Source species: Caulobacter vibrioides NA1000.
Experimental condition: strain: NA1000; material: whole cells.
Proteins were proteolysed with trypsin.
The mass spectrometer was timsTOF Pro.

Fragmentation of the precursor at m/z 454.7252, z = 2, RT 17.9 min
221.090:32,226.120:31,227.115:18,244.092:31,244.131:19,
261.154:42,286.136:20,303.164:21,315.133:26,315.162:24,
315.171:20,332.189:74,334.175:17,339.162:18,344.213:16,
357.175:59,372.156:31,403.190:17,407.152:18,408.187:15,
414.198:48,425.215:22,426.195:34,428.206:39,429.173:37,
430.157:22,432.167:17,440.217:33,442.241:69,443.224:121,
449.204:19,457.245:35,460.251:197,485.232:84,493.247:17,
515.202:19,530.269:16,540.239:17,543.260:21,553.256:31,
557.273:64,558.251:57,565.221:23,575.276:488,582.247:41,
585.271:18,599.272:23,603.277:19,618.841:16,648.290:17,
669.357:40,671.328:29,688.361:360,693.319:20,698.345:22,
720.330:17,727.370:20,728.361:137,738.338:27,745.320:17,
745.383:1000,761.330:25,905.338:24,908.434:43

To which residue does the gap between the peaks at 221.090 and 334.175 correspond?
A residue mass of 113.084, that of leucine or isoleucine (L/I), matches the observed gap of 113.085.

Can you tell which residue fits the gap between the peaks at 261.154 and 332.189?
Observed 71.035, residue mass 71.037, matched to alanine (A).

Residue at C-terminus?
Residue: lysine (K).

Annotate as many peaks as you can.
y2 +NK 261.15
y3 +A 332.19
y4 +Q 460.25
y5 +D 575.28
y6 +L 688.36
y7 +G 745.38
b2 +YG 221.09
b3 +L 334.18
b4 +D 449.20
b6 +QA 648.29
y2-NH3 244.13
y3-NH3 315.16
y4-H2O 442.24
y4-NH3 443.22
y5-H2O 557.27
y5-NH3 558.25
y6-NH3 671.33
y7-H2O 727.37
y7-NH3 728.36
b7-NH3 745.32
int(DQ) 244.09
int(GLD) 286.14
int(LDQ) 357.18
int(GLDQ) 414.20
int(DQAN) 429.17

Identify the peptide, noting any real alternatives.
YGLDQANK
Estimated confidence: 99%